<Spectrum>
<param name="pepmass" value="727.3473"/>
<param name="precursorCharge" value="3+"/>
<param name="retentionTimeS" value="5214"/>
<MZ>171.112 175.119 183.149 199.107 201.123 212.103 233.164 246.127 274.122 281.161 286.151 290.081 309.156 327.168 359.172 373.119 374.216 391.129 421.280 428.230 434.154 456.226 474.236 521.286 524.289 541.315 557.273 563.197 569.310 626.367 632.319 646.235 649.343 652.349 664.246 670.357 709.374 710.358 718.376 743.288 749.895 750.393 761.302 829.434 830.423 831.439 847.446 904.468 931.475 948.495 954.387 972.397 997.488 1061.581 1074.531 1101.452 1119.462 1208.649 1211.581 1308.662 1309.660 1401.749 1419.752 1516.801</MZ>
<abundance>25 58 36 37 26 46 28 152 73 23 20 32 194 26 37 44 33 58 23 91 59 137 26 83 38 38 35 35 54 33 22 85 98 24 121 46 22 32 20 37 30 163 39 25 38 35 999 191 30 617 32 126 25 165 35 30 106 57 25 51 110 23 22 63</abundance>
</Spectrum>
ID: C(cam)LC(cam)ETPPNFITPTQFAQR (prob. 99%)
PTMs: carbamidomethylation on C1 and carbamidomethylation on C3 | Formula: C95H146N26O29S2 | Bonds covered: 14 of 17 | Observed mass: 2179.020 Da
Labelled peaks: 847.446: y7, 948.495: y8, 309.156: PPN internal, 1061.581: y9, 750.393: y6, 246.127: a2, 456.226: PPNF internal, 972.397: b8, 664.246: b5, 1119.462: b9, 649.343: y5, 646.235: b5-H2O, 521.286: y4, 274.122: b2, 1516.801: y13, 434.154: b3, 175.119: y1, 391.129: C(cam)ET internal, 1208.649: y10, 569.310: PPNFI internal, 670.357: PPNFIT internal, 212.103: PN internal, 373.119: C(cam)ET-H2O internal, 761.302: b6, 830.423: y7-NH3, 199.107: TP internal, 359.172: PNF internal, 743.288: b6-H2O, 563.197: b4, 374.216: y3, 290.081: C(cam)E internal, 954.387: b8-H2O, 931.475: y8-NH3, 1101.452: b9-H2O, 749.895: y13-H2O++, 474.236: PTQF internal, 327.168: PTQ internal, 171.112: TP-CO internal, 829.434: y7-H2O, 1401.749: y12-H2O, 632.319: y5-NH3, 1419.752: y12, 286.151: y2-NH3

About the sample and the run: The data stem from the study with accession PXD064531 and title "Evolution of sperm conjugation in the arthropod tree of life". Experimental condition: organism: Cuerna striata; material: spermatostyles (pooled from several males); extract: SDS-PAGE gel slice, in-gel tryptic digest; fraction: gel slice 3. Enzymatic digestion was performed using trypsin. Spectra from Orbitrap Fusion Lumos.